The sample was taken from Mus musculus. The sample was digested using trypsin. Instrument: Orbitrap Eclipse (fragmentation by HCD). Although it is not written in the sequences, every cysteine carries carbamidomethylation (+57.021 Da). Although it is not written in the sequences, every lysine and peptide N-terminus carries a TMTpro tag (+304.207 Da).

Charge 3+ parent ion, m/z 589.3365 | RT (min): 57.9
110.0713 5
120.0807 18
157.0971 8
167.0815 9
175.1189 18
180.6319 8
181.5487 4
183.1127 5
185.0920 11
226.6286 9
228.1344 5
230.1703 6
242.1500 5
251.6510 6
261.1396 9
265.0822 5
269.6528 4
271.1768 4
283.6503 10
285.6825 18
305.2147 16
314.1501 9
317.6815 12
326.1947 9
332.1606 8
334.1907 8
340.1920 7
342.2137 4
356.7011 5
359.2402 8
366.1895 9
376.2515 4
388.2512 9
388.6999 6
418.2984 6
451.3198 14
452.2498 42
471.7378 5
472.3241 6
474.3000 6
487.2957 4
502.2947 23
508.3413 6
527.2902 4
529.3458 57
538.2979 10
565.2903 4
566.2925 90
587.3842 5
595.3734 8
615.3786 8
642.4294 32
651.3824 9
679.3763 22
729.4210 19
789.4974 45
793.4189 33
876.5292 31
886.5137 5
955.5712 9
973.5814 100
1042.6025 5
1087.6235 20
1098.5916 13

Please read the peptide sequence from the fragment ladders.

The precursor ion at m/z 589.3365 carries charge 3+, so its neutral mass is 1764.988 Da.

y-ion series, C-terminus onward, starting at 19.018 (water plus a proton):
y1 175.1189: +156.1011 = R
y3 359.2402: +184.1213 = a gap (could be A + L/I, in either order)
y4 472.3241: +113.0839 = L/I
y5 529.3458: +57.0217 = G
y6 642.4294: +113.0836 = L/I
y7 789.4974: +147.0680 = F
y8 876.5292: +87.0318 = S
y9 973.5814: +97.0522 = P
y10 1087.6235: +114.0421 = N
How far from the last y ion to MH+? 678.37 = unidentified residues

b series, reading in from the N-terminus, initial value a proton (1.007):
b1 452.2498: +451.2425 = M(+15.99) with the terminal +304.21
b2 566.2925: +114.0427 = N
b3 679.3763: +113.0838 = L/I
b4 793.4189: +114.0426 = N

What the steps support is M[+15.9949]NLNPSFLGL[184.1213 Da]R; they leave the rest open. Any L could be I.

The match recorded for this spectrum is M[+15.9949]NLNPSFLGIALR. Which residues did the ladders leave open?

184.1213 = AL (calculated 184.121)
The peptide's calculated mass is 1764.988 Da.

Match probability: 99%
Identified fragments: 120.0807: imm F; 157.0971: internal PS-CO; 167.0815: internal PS-H2O; 175.1189: y1; 185.0920: internal PS; 228.1344: internal NL; 242.1500: internal GIA; 271.1768: y2-NH3; 305.2147: cleaved tag; 314.1501: internal PSF-H2O; 332.1606: internal PSF; 342.2137: y3-NH3; 359.2402: y3; 452.2498: b1; 472.3241: y4; 487.2957: y9^2; 502.2947: b2-CH4SO; 529.3458: y5; 538.2979: a2; 566.2925: b2; 615.3786: b3-CH4SO; 642.4294: y6; 651.3824: a3; 679.3763: b3; 729.4210: b4-CH4SO; 789.4974: y7; 793.4189: b4; 876.5292: y8; 955.5712: y9-H2O; 973.5814: y9; 1087.6235: y10